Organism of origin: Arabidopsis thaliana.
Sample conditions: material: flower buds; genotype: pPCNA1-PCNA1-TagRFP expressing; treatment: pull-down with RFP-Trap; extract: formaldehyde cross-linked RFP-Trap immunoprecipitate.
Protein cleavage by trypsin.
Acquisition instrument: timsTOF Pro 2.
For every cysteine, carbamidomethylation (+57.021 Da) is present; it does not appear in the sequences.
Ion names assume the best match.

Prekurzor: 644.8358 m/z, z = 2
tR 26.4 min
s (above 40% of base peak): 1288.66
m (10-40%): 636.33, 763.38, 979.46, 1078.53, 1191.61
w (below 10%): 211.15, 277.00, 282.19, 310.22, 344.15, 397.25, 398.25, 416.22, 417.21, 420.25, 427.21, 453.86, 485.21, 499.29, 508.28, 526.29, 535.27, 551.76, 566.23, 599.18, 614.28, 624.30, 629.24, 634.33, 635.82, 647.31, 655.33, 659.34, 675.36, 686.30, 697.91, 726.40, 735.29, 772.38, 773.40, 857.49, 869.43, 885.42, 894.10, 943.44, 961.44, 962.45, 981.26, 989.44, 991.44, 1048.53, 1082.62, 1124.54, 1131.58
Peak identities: {"y4": 420.25, "y5 +D": 535.27, "y6 +V": 634.33, "y7 +E": 763.38, "y9 +SE": 979.46, "y10 +V": 1078.53, "y11 +L": 1191.61, "b3 +PLV": 310.22, "b4 +S": 397.25, "b5 +E": 526.29, "b6 +E": 655.33, "b8 +VD": 869.43, "y9-H2O": 961.44, "y9-NH3": 962.45, "b5-H2O": 508.28, "b11-H2O": 1124.54, "prec-H2O++": 635.82, "prec-NH3++": 636.33, "prec": 1288.66, "int EVD": 344.15}
Sequences that fit: {"PLVSEEVDSSVK": "99%"}
Calculated monoisotopic mass: 1287.6558 Da
Precursor error: +1.0 ppm
Share of listed intensity explained: 73%
Backbone bonds with an ion: 8 of 11
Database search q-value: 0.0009